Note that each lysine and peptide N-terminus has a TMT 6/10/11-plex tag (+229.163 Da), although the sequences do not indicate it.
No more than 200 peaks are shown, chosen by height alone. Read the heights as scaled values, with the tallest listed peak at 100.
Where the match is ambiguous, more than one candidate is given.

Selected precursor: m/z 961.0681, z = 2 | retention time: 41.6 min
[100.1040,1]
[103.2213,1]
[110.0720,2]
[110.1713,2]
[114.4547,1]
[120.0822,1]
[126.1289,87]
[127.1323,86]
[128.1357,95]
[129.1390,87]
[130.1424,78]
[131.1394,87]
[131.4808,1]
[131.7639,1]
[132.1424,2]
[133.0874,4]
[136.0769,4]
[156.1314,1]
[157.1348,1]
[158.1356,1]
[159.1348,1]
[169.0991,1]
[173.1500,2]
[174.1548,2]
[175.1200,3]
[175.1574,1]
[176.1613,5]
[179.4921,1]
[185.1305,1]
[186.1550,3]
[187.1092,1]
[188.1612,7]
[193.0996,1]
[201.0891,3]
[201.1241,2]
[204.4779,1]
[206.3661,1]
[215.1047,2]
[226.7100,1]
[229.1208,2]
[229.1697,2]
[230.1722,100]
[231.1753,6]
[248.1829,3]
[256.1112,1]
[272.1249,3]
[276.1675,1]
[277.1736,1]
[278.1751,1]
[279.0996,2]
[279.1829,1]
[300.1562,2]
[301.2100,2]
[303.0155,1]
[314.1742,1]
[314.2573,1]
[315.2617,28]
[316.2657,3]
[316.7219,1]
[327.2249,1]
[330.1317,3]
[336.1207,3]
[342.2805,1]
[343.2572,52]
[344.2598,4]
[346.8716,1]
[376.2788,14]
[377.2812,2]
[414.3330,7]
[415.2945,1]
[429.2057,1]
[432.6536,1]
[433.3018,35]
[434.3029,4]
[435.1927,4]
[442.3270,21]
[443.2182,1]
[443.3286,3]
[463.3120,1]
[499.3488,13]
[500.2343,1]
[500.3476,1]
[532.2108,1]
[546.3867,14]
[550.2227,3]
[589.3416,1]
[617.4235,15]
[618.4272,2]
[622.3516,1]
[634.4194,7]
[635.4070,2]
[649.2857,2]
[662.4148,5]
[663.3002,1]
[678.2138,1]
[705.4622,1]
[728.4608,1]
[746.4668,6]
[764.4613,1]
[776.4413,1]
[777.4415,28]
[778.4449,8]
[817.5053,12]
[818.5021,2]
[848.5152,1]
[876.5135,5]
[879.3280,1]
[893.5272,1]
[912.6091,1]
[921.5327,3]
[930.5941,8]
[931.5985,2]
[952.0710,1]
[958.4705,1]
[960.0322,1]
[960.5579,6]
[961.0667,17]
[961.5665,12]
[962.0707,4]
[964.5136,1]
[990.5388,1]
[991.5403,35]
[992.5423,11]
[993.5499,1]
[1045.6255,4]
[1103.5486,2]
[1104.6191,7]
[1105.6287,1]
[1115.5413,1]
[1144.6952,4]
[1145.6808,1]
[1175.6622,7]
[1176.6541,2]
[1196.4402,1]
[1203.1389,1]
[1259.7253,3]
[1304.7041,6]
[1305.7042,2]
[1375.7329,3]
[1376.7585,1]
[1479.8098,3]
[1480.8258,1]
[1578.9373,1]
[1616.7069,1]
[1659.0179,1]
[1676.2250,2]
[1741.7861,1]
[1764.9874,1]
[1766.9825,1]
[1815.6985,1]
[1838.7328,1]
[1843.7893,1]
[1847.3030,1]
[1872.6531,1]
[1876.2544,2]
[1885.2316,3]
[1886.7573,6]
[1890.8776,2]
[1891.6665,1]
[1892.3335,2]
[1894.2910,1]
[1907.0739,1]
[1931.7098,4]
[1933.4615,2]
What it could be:
1. LVGYDVDIAEAIGK	99%
Mods: only the fixed ones
Formula: C82[13C]8H147N17[15N]2O26
Calculated monoisotopic mass: 1920.0974 Da
Precursor error: +12.6 ppm
Intensity explained: 88%
Cleavages seen: 13 of 13
Residues the ladder does not order: none
Peak labels: [(376.2788, "y1"), (433.3018, "y2"), (546.3867, "y3"), (617.4235, "y4"), (746.4668, "y5"), (817.5053, "y6"), (930.5941, "y7"), (1045.6255, "y8"), (1144.6952, "y9"), (1259.7253, "y10"), (1479.8098, "y12"), (343.2572, "b1"), (442.3270, "b2"), (499.3488, "b3"), (662.4148, "b4"), (777.4415, "b5"), (876.5135, "b6"), (991.5403, "b7"), (1104.6191, "b8"), (1175.6622, "b9"), (1304.7041, "b10"), (1375.7329, "b11"), (728.4608, "y5-H2O"), (315.2617, "a1"), (414.3330, "a2"), (634.4194, "a4"), (848.5152, "a6"), (961.0667, "prec 2+"), (157.1348, "int. IA-CO"), (185.1305, "int. IA"), (187.1092, "int. DV-CO"), (201.0891, "int. AE"), (201.1241, "int. DI-CO"), (215.1047, "int. DV"), (229.1208, "int. DI"), (272.1249, "int. AEA"), (279.0996, "int. YD"), (300.1562, "int. DIA"), (314.1742, "int. IAE"), (330.1317, "int. DVD"), (336.1207, "int. GYD"), (435.1927, "int. VGYD"), (443.2182, "int. DVDI"), (136.0769, "imm Y"), (230.1722, "cleaved tag"), (126.1289, "tag reporter"), (127.1323, "tag reporter"), (128.1357, "tag reporter"), (129.1390, "tag reporter"), (130.1424, "tag reporter"), (131.1394, "tag reporter"), (132.1424, "tag reporter iso1"), (231.1753, "cleaved tag iso1"), (316.2657, "a1 iso1"), (344.2598, "b1 iso1"), (377.2812, "y1 iso1"), (434.3029, "y2 iso1"), (443.3286, "b2 iso1"), (500.3476, "b3 iso1"), (618.4272, "y4 iso1"), (778.4449, "b5 iso1"), (818.5021, "y6 iso1"), (931.5985, "y7 iso1"), (961.5665, "prec 2+ iso1"), (962.0707, "prec 2+ iso2"), (992.5423, "b7 iso1"), (993.5499, "b7 iso2"), (1105.6287, "b8 iso1"), (1305.7042, "b10 iso1"), (1480.8258, "y12 iso1")]

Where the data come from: A single TMT-labelled proteomics run of an Erwinia sample, apparently testing acquisition settings (Top10 HCD, isolation width 2, stepped collision energy 45, 60 min gradient). The protein sample was treated with trypsin for digestion. MS2 fragmentation method: HCD.